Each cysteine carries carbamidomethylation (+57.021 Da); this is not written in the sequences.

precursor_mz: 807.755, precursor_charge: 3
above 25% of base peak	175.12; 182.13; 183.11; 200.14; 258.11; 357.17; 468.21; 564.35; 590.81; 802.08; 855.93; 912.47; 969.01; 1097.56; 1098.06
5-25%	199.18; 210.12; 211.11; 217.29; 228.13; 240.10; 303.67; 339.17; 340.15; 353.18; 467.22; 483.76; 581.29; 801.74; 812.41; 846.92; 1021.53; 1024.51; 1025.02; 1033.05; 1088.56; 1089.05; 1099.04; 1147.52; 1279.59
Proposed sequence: QVEQLISSQIDVDRMDYLLR
Est. probability: 99%
Alternative assignments: none close
Matched intensity: 81% | Taxon: Streptococcus mutans | Observed mass: 2420.243 Da
Fragment matches: 855.93 is y_14++, 912.47 is y_15++, 1098.06 is y_18++ M+1, 564.35 is y_4, 200.14 is a_2, 1097.56 is y_18++, 969.01 is y_16++, 468.21 is b_4-NH3, 175.12 is y_1, 590.81 is y_9++, 802.08 is precursor-NH3+++, 258.11 is internal-EQ, 357.17 is b_3, 1033.05 is y_17++, 340.15 is b_3-NH3, 228.13 is b_2, 581.29 is b_5-NH3, 240.10 is internal-EQ-H2O, 210.12 is b_2-H2O, 812.41 is y_13++, 211.11 is b_2-NH3, 483.76 is y_7++, 1089.05 is y_18-NH3++, 801.74 is precursor-H2O+++, 339.17 is b_3-H2O, 467.22 is b_4-H2O, 1088.56 is y_18-H2O++, 846.92 is y_14-H2O++

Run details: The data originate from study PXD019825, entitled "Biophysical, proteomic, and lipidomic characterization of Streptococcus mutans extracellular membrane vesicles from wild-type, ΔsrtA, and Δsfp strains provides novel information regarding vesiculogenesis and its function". The analysed material came from Streptococcus mutans serotype C. Streptococcus mutans wild type and deletion mutants of sortase A and the 4'-phosphopantetheinyl transferase Sfp were compared. These runs are the proteomes of cytoplasmic membrane preparations from each strain. The design tests how the gene deletions change the membrane proteome. Conditions of this sample: material: cytoplasmic membrane; medium: Terleckyj defined medium; genotype: wild type. Digestion: trypsin. The experiment used Q Exactive HF as its mass spectrometer.